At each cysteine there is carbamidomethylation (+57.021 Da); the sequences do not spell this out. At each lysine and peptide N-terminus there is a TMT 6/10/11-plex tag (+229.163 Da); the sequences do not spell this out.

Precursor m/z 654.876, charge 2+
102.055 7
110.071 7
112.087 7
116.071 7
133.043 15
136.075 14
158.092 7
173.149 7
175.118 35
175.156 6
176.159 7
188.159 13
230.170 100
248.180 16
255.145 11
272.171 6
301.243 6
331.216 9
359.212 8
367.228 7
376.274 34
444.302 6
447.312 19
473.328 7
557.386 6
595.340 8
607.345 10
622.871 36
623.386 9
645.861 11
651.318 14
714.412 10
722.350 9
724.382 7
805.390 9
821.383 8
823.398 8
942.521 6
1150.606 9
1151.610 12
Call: HIDELSLPR
Estimated probability: 0.99
Elemental formula: C55[13C]4H98N15[15N]O17
Theoretical neutral mass: 1307.7400 Da
Intensity explained: 41%
From protein: Endopin 2C (Q32T06)
Measured neutral mass: 1307.737 Da
Annotated peaks:
102.055 7 immonium E
110.071 7 immonium H
112.087 7 immonium R-NH3
116.071 7 ?
133.043 15 ?
136.075 14 ?
158.092 7 y1-NH3
173.149 7 ?
175.118 35 y1
175.156 6 ?
176.159 7 ?
188.159 13 ?
230.170 100 cleaved tag
248.180 16 ?
255.145 11 y2-NH3
272.171 6 y2
301.243 6 ?
331.216 9 ?
359.212 8 ?
367.228 7 b1
376.274 34 ?
444.302 6 ?
447.312 19 ?
473.328 7 ?
557.386 6 ?
595.340 8 b3
607.345 10 ?
622.871 36 ?
623.386 9 ?
645.861 11 ?
651.318 14 ?
714.412 10 y6
722.350 9 ?
724.382 7 b4
805.390 9 ?
821.383 8 ?
823.398 8 ?
942.521 6 y8
1150.606 9 ?
1151.610 12 ?

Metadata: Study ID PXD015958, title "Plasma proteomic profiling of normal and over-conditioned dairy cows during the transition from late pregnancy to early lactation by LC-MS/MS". The sample was obtained from Bos taurus. The sample: strain: Holstein; material: blood plasma. Proteins were digested with trypsin. What were the spectra measured on? Q Exactive Plus.